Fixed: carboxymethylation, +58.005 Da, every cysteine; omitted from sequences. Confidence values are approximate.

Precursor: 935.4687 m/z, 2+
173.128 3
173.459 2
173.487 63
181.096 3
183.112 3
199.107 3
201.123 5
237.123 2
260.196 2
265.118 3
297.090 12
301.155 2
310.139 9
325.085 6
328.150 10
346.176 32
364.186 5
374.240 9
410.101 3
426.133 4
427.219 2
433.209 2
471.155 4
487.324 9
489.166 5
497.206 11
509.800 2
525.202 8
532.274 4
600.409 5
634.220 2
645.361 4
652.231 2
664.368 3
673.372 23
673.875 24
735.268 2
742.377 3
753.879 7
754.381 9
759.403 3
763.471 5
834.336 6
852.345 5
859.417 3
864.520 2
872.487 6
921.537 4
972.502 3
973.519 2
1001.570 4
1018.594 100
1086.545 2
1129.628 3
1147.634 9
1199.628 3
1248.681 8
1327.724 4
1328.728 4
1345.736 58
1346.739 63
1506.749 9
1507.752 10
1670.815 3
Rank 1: VTYCPTEPGTYIINIK (99%)
PTMs: only the fixed ones
Chemical formula: C85H132N18O27S
Calculated mass: 1868.9230 Da
Precursor mass error: -0.1 ppm
Explained intensity: 82%
Precursor neutral mass: 1868.923 Da
Ions assigned: a2+ = 173.128, int PT-H2O = 181.096, b2-H2O+ = 183.112, int PT = 199.107, b2+ = 201.123, int TY-CO = 237.123, y2+ = 260.196, int TY = 265.118, int YC-CO = 297.090, int PTE-H2O = 310.139, int YC = 325.085, int PTE = 328.150, b3-H2O+ = 346.176, b3+ = 364.186, y3+ = 374.240, int TYC = 426.133, y4+ = 487.324, int CPTE = 489.166, a4+ = 497.206, y9++ = 509.800, b4+ = 525.202, int PGTYI = 532.274, y5+ = 600.409, int PGTYII = 645.361, y12-H2O++ = 664.368, y12++ = 673.372, y12++ isotope = 673.875, y13++ = 753.879, y13++ isotope = 754.381, y6+ = 763.471, b7-H2O+ = 834.336, b7+ = 852.345, y7+ = 864.520, y8+ = 921.537, y9-NH3+ = 1001.570, y9+ = 1018.594, y10-H2O+ = 1129.628, y10+ = 1147.634, y11+ = 1248.681, y12-H2O+ = 1327.724, y12-H2O+ isotope = 1328.728, y12+ = 1345.736, y12+ isotope = 1346.739, y13+ = 1506.749, y13+ isotope = 1507.752

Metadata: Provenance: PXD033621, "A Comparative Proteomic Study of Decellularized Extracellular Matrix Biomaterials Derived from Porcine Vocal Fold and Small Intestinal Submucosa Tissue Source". The sample was sourced from Sus scrofa. Sample details: material: vocal fold; treatment: decellularized. Enzyme used for proteolysis: trypsin. The instrument was Orbitrap Fusion.